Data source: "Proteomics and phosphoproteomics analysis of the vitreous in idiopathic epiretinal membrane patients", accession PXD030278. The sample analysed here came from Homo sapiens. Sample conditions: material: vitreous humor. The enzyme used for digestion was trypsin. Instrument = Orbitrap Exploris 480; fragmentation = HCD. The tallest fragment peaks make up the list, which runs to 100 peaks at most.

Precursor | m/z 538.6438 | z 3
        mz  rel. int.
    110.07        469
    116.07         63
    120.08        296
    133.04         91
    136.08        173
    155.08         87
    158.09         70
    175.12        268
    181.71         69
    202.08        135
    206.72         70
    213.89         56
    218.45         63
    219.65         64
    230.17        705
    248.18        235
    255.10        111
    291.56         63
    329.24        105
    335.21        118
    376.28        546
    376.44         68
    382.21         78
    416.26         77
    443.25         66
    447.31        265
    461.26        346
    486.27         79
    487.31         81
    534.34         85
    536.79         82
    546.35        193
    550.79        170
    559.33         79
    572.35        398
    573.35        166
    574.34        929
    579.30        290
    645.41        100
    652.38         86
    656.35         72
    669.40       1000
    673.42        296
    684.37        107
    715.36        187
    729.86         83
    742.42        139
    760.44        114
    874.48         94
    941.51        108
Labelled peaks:
y1 175.12
y3 416.26
y5 572.35
y6 669.40
y6 2+ 335.21
y9 941.51
b3 461.26
b4 574.34
b5 673.42
b6 760.44
b7 874.48
y1-NH3 158.09
y6-NH3 652.38
b3-H2O 443.25
b6-H2O 742.42
a4 546.35
a5 645.41
int(PG) 155.08
int(SN) 202.08
int(PGVQ) 382.21
cleaved tag 230.17
Putative peptide: [+229.1629]-SSGLVSNAPGVQIR
Est. probability: 99%
Also possible: n/a
Mods: a TMT 6/10/11-plex tag on the N-terminus
Molecular formula: C66[13C]4H121N20[15N]O22
Theoretical neutral mass: 1612.9100 Da
Precursor error: -0.2 ppm
Share of listed intensity explained: 56%
Bonds covered: 9 of 13
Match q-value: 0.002
From protein: Phosphatidylcholine-sterol acyltransferase (LCAT, P04180)
Observed mass: 1612.910 Da